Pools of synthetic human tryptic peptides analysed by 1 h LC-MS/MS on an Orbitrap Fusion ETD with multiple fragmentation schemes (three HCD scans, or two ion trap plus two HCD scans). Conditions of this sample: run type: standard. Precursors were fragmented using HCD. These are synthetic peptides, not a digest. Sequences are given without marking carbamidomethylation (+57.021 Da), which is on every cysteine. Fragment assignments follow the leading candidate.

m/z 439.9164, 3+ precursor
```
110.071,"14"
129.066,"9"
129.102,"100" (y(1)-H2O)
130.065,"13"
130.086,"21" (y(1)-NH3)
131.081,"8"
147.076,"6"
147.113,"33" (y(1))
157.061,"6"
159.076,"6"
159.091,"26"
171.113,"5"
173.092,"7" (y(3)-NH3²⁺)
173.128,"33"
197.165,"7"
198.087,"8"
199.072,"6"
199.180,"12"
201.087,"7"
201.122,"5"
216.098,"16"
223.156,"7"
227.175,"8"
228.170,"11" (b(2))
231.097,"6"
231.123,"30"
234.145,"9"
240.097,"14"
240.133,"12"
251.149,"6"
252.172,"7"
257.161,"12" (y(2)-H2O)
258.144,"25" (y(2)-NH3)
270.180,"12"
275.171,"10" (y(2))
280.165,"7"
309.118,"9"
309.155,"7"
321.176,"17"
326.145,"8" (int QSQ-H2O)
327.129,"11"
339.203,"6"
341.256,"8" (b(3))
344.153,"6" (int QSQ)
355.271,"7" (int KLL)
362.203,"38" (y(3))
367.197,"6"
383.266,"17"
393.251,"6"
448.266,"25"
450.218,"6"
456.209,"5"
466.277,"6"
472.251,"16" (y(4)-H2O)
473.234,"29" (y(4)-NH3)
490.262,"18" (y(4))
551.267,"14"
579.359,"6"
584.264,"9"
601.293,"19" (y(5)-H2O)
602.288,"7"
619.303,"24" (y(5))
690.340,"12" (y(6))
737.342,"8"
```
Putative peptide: VKLLSSAEQSQK [99%]
Modified residues: none; Theoretical neutral mass: 1316.7300 Da; Precursor error: -2.0 ppm; Measured neutral mass: 1316.727 Da; Stretches of unproven order: V1-K2, L4-S6